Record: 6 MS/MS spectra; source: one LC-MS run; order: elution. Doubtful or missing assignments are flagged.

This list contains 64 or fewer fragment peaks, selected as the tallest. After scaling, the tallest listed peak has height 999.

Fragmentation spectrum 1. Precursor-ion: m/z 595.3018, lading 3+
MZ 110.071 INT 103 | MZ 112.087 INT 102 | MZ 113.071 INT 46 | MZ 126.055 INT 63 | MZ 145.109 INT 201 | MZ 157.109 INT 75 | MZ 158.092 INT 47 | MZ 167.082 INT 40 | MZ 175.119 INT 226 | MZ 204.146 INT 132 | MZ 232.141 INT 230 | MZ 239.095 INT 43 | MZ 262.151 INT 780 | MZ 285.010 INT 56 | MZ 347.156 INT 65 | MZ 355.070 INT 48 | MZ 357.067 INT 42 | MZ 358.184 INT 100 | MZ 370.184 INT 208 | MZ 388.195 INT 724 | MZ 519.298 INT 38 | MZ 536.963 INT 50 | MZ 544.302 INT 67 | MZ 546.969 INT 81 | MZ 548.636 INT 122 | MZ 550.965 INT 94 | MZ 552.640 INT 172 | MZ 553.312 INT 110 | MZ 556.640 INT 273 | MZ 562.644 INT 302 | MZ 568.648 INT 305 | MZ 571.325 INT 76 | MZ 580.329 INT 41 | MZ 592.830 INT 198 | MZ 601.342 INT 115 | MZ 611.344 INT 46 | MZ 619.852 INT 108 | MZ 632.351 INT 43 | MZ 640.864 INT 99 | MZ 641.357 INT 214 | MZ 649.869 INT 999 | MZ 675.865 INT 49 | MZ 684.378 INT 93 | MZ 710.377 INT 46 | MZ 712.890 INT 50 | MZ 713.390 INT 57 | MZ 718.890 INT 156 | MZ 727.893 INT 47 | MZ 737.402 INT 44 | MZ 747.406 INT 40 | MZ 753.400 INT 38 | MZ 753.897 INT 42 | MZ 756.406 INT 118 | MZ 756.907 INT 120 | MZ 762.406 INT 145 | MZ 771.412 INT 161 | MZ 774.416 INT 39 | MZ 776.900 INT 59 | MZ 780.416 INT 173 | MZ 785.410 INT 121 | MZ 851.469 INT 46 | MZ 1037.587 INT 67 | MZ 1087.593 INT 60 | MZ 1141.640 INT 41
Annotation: 649.87 is y10 2+, 262.15 is y2, 388.20 is b3-H3PO4, 562.64 is prec-H3PO4 3+, 232.14 is b1, 175.12 is y1, 641.36 is y10-NH3 2+, 145.11 is tag ion, 592.83 is y9-NH3 2+, 204.15 is a1, 756.91 is b12-H3PO4 2+ iso1, 756.41 is b12-H3PO4 2+, 601.34 is y9 2+, 112.09 is immonium R-NH3, 640.86 is y10-H2O 2+, 684.38 is y11-H3PO4 2+, 157.11 is y1-H2O, 544.30 is y8-NH3 2+, 1087.59 is y8-NH3, 713.39 is b11-H3PO4 2+ iso1, 712.89 is b11-H3PO4 2+, 727.89 is y12-H3PO4 2+, 158.09 is y1-NH3, 851.47 is y6
First choice: [iTRAQ4plex]-SSS[Phospho]PPPRK[iTRAQ4plex]TSESR
Confidence: high, 98%

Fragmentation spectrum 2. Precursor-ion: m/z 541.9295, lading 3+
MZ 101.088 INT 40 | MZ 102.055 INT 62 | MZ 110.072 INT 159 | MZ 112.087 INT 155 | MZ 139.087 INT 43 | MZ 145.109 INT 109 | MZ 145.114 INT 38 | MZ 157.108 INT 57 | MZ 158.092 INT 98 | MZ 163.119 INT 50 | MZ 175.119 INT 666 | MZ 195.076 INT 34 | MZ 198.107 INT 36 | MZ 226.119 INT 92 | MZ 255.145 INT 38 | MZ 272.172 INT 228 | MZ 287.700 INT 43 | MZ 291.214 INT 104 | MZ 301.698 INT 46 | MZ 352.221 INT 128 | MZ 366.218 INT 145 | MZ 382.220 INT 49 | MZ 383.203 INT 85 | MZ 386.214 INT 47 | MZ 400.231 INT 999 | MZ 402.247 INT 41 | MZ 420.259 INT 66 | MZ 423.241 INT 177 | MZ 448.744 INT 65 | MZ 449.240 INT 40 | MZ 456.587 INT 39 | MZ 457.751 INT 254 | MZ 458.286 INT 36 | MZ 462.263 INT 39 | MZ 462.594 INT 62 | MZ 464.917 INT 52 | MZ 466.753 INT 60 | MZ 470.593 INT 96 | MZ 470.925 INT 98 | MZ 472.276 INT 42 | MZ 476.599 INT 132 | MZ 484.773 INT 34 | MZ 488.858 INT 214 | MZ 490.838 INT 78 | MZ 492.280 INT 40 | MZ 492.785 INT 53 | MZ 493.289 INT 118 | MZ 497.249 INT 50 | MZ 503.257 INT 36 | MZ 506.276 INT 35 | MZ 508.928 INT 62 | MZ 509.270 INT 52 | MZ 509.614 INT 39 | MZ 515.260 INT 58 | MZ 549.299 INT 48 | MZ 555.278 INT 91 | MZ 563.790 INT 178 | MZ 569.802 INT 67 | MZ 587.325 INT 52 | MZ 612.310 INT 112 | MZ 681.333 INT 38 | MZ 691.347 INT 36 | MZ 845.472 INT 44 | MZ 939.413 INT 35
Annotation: 400.23 is y3, 175.12 is y1, 457.75 is b6-H3PO4 2+, 563.79 is b8-H3PO4 2+, 423.24 is b5 2+, 112.09 is immonium R-NH3, 366.22 is b4 2+, 612.31 is y5, 145.11 is tag ion, 158.09 is y1-NH3, 226.12 is int(PQ), 383.20 is y3-NH3, 102.06 is immonium E, 515.26 is y4, 157.11 is y1-H2O, 509.27 is prec-H3PO4 3+, 497.25 is y4-H2O, 382.22 is y3-H2O, 301.70 is b3 2+, 845.47 is b5, 681.33 is y6-H3PO4, 506.28 is b7-H3PO4 2+
First choice: [iTRAQ4plex]-AK[iTRAQ4plex]NENS[Phospho]PDPQR
Confidence: high, 99%

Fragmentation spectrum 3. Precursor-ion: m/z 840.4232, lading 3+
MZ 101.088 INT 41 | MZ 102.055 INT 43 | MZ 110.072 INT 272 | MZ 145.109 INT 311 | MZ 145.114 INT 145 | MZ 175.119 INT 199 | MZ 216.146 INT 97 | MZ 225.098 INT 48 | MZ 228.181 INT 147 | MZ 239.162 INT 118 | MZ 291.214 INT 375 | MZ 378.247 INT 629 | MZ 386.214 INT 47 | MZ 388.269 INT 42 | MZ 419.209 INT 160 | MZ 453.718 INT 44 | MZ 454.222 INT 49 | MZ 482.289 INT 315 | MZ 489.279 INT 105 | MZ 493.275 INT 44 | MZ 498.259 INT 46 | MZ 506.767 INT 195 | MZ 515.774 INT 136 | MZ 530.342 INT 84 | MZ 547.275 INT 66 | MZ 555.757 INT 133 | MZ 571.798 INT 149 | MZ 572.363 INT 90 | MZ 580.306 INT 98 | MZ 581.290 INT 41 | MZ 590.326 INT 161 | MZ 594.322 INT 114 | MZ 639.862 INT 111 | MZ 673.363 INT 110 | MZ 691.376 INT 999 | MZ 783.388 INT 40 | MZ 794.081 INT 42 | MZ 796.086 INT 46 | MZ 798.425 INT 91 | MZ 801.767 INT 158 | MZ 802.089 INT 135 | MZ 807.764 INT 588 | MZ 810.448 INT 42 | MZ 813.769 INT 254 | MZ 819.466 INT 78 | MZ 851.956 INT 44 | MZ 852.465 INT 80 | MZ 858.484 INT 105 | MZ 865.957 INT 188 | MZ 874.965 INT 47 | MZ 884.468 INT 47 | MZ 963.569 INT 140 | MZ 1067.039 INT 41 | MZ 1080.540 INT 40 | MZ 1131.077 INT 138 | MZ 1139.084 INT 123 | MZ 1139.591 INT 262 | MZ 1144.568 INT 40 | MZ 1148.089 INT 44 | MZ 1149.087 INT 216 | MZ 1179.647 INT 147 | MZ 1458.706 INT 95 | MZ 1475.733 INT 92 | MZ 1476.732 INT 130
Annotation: 691.38 is y5, 378.25 is y2, 807.76 is prec-H3PO4 3+, 291.21 is y1, 482.29 is y6 2+, 145.11 is tag ion, 506.77 is b8-H3PO4 2+, 865.96 is b13-H3PO4 2+, 590.33 is y8 2+, 1179.65 is y8, 963.57 is y6, 555.76 is b8 2+, 594.32 is y4, 639.86 is y9 2+, 673.36 is y5-H2O, 489.28 is y3-H2O, 216.15 is b1, 1458.71 is b12-H3PO4, 572.36 is b4, 884.47 is b7-H3PO4, 102.06 is immonium E, 388.27 is a3
First choice: [iTRAQ4plex]-ALSRS[Phospho]NEQMVSEK[iTRAQ4plex]PSESK[iTRAQ4plex]
Confidence: fairly high, 90%
Competing matches: [iTRAQ4plex]-ALS[Phospho]RSNEQMVSEK[iTRAQ4plex]PSESK[iTRAQ4plex] [very low, 5%]
Positional isomers that this scan does not fully resolve.

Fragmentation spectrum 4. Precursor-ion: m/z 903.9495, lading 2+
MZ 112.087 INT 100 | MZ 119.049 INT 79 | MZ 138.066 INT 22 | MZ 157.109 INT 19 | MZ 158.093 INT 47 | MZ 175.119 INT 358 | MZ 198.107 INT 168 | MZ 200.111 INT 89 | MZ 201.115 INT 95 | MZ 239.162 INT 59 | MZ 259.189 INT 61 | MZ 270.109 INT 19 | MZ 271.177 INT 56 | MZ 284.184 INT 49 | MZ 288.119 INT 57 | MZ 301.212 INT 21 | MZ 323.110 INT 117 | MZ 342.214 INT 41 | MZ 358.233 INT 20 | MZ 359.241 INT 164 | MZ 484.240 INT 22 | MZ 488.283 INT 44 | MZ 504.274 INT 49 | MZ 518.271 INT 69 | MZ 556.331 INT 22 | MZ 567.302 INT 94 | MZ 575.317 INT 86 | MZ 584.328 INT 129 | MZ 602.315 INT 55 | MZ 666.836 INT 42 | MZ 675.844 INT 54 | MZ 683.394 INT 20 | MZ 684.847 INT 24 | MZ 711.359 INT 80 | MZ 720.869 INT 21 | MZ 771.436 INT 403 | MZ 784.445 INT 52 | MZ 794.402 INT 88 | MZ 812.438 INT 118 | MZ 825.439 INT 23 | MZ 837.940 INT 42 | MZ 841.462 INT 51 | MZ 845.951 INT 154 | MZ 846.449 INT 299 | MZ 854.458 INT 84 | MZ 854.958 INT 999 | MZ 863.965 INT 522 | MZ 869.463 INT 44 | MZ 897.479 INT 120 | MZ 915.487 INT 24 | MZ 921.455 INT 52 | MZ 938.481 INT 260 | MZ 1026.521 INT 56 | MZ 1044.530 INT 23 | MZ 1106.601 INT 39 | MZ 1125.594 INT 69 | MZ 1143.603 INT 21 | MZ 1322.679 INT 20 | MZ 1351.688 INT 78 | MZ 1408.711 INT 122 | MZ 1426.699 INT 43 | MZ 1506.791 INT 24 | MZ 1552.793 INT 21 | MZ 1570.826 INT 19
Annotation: 854.96 is prec-H3PO4 2+, 771.44 is y7, 175.12 is y1, 938.48 is b8-H3PO4, 359.24 is y3, 584.33 is b4, 1408.71 is y14-H3PO4, 897.48 is y9-H3PO4, 812.44 is b6, 112.09 is immonium R-NH3, 567.30 is b4-NH3, 575.32 is y5, 711.36 is b13-H3PO4 2+, 1351.69 is y13-H3PO4, 518.27 is b9-H3PO4 2+, 1125.59 is y11-H3PO4, 288.12 is int(SEA), 1026.52 is y10-H3PO4, 271.18 is y2-NH3, 675.84 is b12-H3PO4 2+, 784.45 is a6, 841.46 is a7, 158.09 is y1-NH3, 488.28 is y4, 869.46 is b7, 342.21 is y3-NH3, 484.24 is int(PVSEA), 556.33 is a4, 301.21 is b1, 683.39 is b5, 358.23 is b2, 270.11 is int(SEA-H2O), 157.11 is y1-H2O
First choice: [iTRAQ4plex]-RGPEVEGS[Phospho]PVSEALR
Confidence: high, 99%

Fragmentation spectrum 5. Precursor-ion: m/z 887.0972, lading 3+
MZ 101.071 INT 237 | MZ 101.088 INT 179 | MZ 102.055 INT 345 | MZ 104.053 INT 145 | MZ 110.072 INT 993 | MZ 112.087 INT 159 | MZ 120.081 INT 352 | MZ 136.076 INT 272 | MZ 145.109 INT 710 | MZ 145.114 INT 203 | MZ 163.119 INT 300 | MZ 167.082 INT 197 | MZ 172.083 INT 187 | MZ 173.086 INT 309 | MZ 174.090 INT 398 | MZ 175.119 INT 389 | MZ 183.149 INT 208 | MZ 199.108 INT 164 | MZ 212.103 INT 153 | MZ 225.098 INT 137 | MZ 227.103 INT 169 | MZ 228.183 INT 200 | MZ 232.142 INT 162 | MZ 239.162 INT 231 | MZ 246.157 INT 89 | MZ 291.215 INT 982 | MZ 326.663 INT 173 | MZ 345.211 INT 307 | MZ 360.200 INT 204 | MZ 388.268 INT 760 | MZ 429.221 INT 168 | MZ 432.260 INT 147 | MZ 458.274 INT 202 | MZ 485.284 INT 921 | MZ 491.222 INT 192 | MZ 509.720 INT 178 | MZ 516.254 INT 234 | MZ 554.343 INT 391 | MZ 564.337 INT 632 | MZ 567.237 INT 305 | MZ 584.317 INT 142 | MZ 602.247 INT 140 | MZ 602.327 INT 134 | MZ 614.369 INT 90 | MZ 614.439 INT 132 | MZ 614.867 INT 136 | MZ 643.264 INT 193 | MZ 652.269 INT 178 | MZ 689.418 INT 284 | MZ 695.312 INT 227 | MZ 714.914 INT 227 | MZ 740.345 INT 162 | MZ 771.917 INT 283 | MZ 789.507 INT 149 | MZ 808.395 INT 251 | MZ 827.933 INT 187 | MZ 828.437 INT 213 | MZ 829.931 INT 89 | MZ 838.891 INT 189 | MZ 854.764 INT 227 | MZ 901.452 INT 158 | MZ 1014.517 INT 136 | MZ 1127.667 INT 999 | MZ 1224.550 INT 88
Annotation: 1127.67 is y8, 110.07 is immonium H, 291.22 is y1, 145.11 is tag ion, 564.34 is y8 2+, 345.21 is y4 2+, 567.24 is b9-H3PO4 2+, 689.42 is y4, 136.08 is immonium Y, 101.07 is immonium Q, 516.25 is b4-H3PO4, 714.91 is y11 2+, 360.20 is b2, 509.72 is b8-H3PO4 2+, 429.22 is b3-H3PO4, 740.35 is b6-H3PO4, 232.14 is b1, 112.09 is immonium R-NH3, 1014.52 is y16-H2O 2+
First choice: [iTRAQ4plex]-SQS[Phospho]SHSYDDSTLPLIDRNQK[iTRAQ4plex]
Confidence: medium, 70%
Competing matches: [iTRAQ4plex]-SQSS[Phospho]HSYDDSTLPLIDRNQK[iTRAQ4plex] [very low, 15%]; [iTRAQ4plex]-SQSSHS[Phospho]YDDSTLPLIDRNQK[iTRAQ4plex] [very low, 10%]
Positional isomers that this scan does not fully resolve.

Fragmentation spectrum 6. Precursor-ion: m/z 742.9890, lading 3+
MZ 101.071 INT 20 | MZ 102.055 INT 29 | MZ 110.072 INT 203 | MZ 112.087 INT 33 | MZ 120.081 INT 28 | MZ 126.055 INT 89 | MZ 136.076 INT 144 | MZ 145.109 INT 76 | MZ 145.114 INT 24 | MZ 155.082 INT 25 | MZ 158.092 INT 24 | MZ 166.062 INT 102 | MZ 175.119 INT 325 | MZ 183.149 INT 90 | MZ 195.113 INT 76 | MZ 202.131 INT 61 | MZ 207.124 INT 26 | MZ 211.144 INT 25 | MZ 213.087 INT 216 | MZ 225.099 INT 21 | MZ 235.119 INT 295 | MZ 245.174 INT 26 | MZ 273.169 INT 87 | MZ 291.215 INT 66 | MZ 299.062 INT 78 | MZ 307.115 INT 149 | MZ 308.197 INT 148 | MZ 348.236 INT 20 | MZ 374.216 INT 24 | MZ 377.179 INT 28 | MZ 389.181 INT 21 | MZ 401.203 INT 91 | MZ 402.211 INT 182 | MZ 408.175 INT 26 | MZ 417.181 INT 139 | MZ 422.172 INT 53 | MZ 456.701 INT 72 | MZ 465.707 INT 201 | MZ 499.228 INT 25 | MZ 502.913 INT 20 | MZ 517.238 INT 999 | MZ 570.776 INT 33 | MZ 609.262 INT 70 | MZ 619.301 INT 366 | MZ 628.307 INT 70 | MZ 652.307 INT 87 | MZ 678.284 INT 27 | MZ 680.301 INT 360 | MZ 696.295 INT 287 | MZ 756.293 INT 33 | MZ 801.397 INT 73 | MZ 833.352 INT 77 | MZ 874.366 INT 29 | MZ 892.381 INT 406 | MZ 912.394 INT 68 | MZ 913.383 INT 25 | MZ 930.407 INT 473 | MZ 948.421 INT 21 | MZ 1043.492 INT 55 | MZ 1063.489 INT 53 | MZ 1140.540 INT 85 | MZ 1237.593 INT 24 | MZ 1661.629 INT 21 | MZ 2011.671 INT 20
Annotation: 517.24 is b4, 930.41 is y8-H3PO4, 892.38 is b7, 619.30 is y11-H3PO4 2+, 680.30 is b5, 175.12 is y1, 235.12 is int(PH), 696.30 is y6-H3PO4, 213.09 is int(PD), 110.07 is immonium H, 465.71 is y8-H3PO4 2+, 402.21 is b3, 308.20 is int(PPL), 136.08 is immonium Y, 417.18 is y7-H3PO4 2+, 183.15 is int(PL-CO), 652.31 is a5, 273.17 is b2, 1140.54 is y10-H3PO4, 833.35 is y7-H3PO4, 195.11 is int(PP), 145.11 is tag ion, 609.26 is y5-H3PO4, 202.13 is b1, 1043.49 is y9-H3PO4, 570.78 is y10-H3PO4 2+, 112.09 is immonium R-NH3, 102.06 is immonium E, 874.37 is b7-H2O, 377.18 is y3, 207.12 is int(PH-CO), 245.17 is a2, 211.14 is int(PL), 913.38 is y15 2+, 499.23 is b4-H2O, 158.09 is y1-NH3, 1237.59 is y11-H3PO4, 374.22 is a3, 225.10 is int(HS)
First choice: [iTRAQ4plex]-GAEDYPDPPLPHSYS[Phospho]SDR
Confidence: medium, 80%
Competing matches: [iTRAQ4plex]-GAEDYPDPPLPHS[Phospho]YSSDR [very low, 15%]; [iTRAQ4plex]-GAEDYPDPPLPHSYSS[Phospho]DR [very low, 5%]
Positional isomers that this scan does not fully resolve.

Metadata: Taxon: Mus musculus. Conditions of this sample: material: primary astrocytes; extract: singly phosphorylated peptides; fraction: 2. Protease for the digest: trypsin. Spectra were acquired on Q Exactive.